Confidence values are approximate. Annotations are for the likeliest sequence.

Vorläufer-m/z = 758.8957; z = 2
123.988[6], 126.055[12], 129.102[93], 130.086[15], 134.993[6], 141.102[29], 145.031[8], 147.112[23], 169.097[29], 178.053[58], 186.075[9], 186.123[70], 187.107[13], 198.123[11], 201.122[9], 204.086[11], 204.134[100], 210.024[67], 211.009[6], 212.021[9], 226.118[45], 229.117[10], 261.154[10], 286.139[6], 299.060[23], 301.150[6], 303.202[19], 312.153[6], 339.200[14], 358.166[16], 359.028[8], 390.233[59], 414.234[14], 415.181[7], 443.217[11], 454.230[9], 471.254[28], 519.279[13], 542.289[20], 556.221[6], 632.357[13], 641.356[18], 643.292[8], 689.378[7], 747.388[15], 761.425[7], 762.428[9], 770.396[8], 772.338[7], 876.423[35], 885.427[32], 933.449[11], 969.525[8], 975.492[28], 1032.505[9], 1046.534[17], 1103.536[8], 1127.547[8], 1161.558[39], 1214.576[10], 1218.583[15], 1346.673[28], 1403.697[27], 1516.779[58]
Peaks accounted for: 147.112 = y1+, 204.134 = y2+, 303.202 = y3+, 390.233 = y4+, 519.279 = y5+, 632.357 = y6+, 747.388 = y7+, 876.423 = y8+, 975.492 = y9+, 1046.534 = y10+, 1161.558 = y11+, 1346.673 = y12+, 1403.697 = y13+, 471.254 = b4+, 542.289 = b5+, 641.356 = b6+, 770.396 = b7+, 885.427 = b8+, 443.217 = b8++, 1127.547 = b10+, 1214.576 = b11+, 129.102 = y1-H2O+, 130.086 = y1-NH3+, 186.123 = y2-H2O+, 187.107 = y2-NH3+, 339.200 = b3-NH3+, 454.230 = b4-NH3+, 1516.779 = precursor+, 201.122 = int. VE-CO, 229.117 = int. VE, 286.139 = int. DAV, 301.150 = int. K(cam)D, 415.181 = int. DAVE
Best match: LGK(cam)DAVEDLESVGK (40%); or (cam)-LGKDAVEDLESVGK (30%); or other (30%)
Same sequence; the site is what is uncertain.
Measured neutral mass: 1515.777 Da

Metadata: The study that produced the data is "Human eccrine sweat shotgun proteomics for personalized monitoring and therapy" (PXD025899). Source species: Homo sapiens. The sample: material: eccrine sweat; clinical group: healthy. Digestion enzyme: trypsin. The data come from Q Exactive Plus. These are deconvoluted peaks, so an ion of higher charge, the precursor included, can appear at its 1+ m/z.